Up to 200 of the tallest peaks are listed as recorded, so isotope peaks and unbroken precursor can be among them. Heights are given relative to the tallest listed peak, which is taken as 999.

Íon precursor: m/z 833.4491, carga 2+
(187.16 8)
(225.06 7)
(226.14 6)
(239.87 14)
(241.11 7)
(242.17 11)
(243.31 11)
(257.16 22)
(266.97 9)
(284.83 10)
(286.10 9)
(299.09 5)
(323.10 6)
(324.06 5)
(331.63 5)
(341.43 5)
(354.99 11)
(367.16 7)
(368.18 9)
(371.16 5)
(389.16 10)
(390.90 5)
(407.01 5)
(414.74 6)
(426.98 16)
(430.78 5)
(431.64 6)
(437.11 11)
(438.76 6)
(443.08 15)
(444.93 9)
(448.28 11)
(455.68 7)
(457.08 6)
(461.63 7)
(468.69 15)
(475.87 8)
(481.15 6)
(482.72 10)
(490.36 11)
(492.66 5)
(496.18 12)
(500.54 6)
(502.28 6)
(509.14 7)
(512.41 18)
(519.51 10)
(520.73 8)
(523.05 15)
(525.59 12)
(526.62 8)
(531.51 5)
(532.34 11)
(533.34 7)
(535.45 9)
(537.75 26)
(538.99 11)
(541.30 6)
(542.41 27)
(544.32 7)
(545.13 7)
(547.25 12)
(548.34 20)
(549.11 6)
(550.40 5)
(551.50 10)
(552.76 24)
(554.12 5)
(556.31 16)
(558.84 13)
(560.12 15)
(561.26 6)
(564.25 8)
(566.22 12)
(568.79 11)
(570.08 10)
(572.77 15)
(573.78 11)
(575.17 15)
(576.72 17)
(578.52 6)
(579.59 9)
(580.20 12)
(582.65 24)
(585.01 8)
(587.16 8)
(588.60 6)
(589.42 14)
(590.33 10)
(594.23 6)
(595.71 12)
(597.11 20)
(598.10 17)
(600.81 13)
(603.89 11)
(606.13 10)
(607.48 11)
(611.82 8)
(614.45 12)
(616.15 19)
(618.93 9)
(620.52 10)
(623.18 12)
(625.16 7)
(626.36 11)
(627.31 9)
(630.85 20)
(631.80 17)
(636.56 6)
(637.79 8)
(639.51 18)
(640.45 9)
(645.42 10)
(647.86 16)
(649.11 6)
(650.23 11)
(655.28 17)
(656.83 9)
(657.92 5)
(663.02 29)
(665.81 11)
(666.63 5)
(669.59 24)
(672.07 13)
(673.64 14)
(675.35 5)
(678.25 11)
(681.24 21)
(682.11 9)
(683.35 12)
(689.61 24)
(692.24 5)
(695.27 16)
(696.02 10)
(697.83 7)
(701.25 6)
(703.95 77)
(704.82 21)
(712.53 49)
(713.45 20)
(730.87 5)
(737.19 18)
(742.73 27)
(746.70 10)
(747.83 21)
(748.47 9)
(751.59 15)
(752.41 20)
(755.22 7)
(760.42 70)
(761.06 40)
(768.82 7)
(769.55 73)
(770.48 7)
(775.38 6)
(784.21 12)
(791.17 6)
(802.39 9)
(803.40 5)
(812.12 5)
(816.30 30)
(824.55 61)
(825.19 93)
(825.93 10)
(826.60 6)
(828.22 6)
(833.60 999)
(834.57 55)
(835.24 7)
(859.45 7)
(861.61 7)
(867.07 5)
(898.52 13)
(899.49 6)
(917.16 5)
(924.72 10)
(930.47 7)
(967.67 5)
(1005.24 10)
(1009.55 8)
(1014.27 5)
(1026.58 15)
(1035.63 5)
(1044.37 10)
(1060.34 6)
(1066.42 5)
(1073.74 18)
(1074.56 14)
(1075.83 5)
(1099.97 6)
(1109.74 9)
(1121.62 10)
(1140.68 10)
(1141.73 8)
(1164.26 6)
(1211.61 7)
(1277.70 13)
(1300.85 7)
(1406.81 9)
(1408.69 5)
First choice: IEEALRADKNHEIK
How sure: 99%
Alternative assignments: -
Modifications: none | Molecular formula: C71H120N22O24 | Theoretical neutral mass: 1664.8846 Da | Precursor mass error: -0.6 ppm | Share of listed intensity explained: 10% | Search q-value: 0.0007 | Precursor neutral mass: 1664.884 Da | Stretches of unproven order: I1-A4, R6-D8
Identified fragments: b2-H2O 225.06, y2-H2O 242.17, y3-H2O 371.16, y3 389.16, b4 443.08, b5 556.31, b12 2+ 703.95, b13 2+ 760.42, precursor-H2O 2+ 824.55, b8 898.52, b8 13C 899.49, b9-NH3 1009.55, b9 1026.58, b10 1140.68, b10 13C 1141.73, b11 1277.70

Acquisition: Organism: Methylorubrum extorquens PA1. Experimental condition: strain: PA1; material: bacterial cells. The digest was prepared with trypsin. The spectra come from Orbitrap Fusion, and fragmentation was by HCD. Fragment masses are of low resolution, good to about 0.5 m/z.